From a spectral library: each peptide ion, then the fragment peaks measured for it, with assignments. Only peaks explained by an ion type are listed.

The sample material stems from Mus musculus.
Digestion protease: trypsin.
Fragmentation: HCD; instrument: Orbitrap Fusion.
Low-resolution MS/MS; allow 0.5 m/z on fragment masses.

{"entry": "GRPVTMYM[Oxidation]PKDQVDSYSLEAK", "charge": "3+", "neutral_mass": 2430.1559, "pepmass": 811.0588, "peakList": {"129.05": [675, "y1-H2O"], "136.12": [486, "Imm-Y"], "147.06": [519, "y1"], "197.01": [473, "b2-NH3"], "214.20": [435, "b2"], "218.16": [1000, "y2"], "329.14": [250, "y3-H2O"], "347.13": [264, "y3"], "476.59": [209, "b8(2+)"], "547.30": [200, "y5"], "642.33": [417, "b6"], "740.43": [415, "y13(2+)"], "797.34": [333, "y7"], "817.91": [307, "b14(2+)"], "861.47": [303, "b15(2+)"], "912.33": [378, "y8"], "913.37": [280, "y8 M+1"], "952.33": [960, "b8"], "953.41": [468, "b8 M+1"], "977.56": [264, "b17-H2O(2+)"], "1011.52": [378, "y9 or y17(2+)"], "1107.33": [223, "b19(2+)"], "1109.65": [369, "y19(2+)"], "1139.56": [235, "y10"], "1254.52": [520, "y11"], "1255.50": [281, "y11 M+1"]}}
Match confidence: 98%